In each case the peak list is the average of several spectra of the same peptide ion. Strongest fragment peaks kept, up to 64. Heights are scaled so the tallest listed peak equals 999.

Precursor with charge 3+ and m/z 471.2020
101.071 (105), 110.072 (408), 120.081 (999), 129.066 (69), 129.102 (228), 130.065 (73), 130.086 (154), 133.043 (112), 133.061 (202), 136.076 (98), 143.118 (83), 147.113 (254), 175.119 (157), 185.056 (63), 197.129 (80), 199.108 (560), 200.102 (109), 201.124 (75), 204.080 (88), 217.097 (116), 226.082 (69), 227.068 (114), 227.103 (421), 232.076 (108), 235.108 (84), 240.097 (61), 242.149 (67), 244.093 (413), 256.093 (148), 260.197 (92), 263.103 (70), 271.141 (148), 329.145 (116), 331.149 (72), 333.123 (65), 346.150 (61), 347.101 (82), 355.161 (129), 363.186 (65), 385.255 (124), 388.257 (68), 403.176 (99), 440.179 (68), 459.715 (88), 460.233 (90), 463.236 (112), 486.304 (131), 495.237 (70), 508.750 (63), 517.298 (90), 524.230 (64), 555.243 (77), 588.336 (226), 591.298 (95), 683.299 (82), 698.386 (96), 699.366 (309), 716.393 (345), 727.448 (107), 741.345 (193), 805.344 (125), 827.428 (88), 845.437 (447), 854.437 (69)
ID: FDC[+57.0215]ALGSHAM[+15.9949]MR
ID confidence: 0.50
Alternatives: FDC[+57.0215]ALGSHAMM[+15.9949]R (0.45)
Same sequence; the site is what is uncertain.
Protein: Putative acyl-CoA dehydrogenase AidB (aidB, P33224); Position in protein: 300-311; Protein's organism: Escherichia coli
Explained peaks for the leading candidate:
| m/z | ion |
|---|---|
| 110.072 | immonium H |
| 120.081 | immonium F |
| 133.043 | immonium C(cam) |
| 175.119 | y_1 |
| 227.103 | y_3++ |
| 235.108 | a_2 |
| 242.149 | internal-ALG |
| 263.103 | b_2 |
| 331.149 | y_5++ |
| 347.101 | internal-DC[+57.0215]A |
| 403.176 | y_7++ |
| 459.715 | y_8++ |
| 460.233 | y_4-CH4SO |
| 463.236 | y_9-CH4SO++ |
| 495.237 | y_9++ |
| 524.230 | y_4 |
| 741.345 | y_7-CH4SO |
| 805.344 | y_7 |
| 854.437 | y_8-CH4SO |

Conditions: Sample: Escherichia coli. Fragmented by HCD.